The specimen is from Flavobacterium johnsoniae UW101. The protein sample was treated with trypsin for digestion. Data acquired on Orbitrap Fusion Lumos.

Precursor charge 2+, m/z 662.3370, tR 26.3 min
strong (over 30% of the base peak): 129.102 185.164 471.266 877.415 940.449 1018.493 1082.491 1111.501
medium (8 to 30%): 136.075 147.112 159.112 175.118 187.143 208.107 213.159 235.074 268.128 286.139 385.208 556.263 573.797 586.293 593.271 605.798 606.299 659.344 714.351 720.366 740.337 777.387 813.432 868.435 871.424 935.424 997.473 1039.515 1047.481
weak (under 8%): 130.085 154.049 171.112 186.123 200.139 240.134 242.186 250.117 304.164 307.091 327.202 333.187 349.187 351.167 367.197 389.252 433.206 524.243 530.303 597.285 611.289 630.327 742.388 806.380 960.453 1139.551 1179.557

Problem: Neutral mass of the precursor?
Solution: By the relation M = (m/z − 1.00728) × 2, M is 1322.659 Da.

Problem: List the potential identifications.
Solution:
  IVNEKFMEGTR | very strong

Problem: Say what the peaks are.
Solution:
  175.118 y1
  185.164 a2
  213.159 b2
  327.202 b3
  333.187 y3
  556.263 y9++
  593.271 y5
  597.285 y10-NH3++
  605.798 y10++
  606.299 y10++ isotope
  740.337 y6
  868.435 y7
  997.473 y8
Probable co-eluting peptide: IKFEM[Oxidation]EQNLR/2 at m/z 662.34, with b2 242.186, b3 389.252, y4 530.303, y5 659.344, y6 806.380, y7 935.424, y8 1082.491